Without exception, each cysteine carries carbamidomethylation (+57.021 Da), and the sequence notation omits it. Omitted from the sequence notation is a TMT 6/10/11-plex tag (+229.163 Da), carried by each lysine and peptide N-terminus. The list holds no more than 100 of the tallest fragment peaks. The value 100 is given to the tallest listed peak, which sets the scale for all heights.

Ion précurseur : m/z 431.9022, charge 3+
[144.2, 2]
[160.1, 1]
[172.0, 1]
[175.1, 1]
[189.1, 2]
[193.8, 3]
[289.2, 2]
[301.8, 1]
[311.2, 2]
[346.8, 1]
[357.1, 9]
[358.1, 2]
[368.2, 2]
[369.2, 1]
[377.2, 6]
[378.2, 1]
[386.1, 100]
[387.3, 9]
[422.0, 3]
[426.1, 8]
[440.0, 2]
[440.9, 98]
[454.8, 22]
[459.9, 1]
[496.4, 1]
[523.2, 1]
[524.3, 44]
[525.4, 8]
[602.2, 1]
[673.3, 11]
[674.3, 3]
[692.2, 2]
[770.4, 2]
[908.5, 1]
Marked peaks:
386.1: y3
193.8: y3(2+)
602.2: y5
673.3: y6
377.2: b1
189.1: b1(2+)
524.3: b2
311.2: b3(2+)
692.2: b4
908.5: b6
454.8: b6(2+)
426.1: p-18(3+)
378.2: b1 iso1
525.4: b2 iso1
Ranking:
- FFPAS[-18.0106]FPNR [90%]
Calculated monoisotopic mass: 1292.6869 Da | Mass error: -1.6 ppm | Intensity explained: 60% | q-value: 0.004 | From protein: Signal peptide peptidase (HM13, Q8TCT9) | Position in protein: 128-136 | Measured neutral mass: 1292.685 Da

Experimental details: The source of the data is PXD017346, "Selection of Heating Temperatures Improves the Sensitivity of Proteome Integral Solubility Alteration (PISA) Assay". Sample origin: Homo sapiens. The study evaluates how the choice of heating temperatures affects the sensitivity of the proteome integral solubility alteration (PISA) thermal shift assay. Human cell line lysate was treated with a ligand (here 10 mM NAD) or control, heated at selected temperatures (52 and 54 °C), and the soluble fractions were compared by TMT-based quantitative proteomics. The sample: material: cell line lysate. Proteins were proteolysed with trypsin. Peptides were fragmented with CID and the spectra were recorded on Orbitrap Fusion. Expect fragment mass errors of up to 0.5 m/z.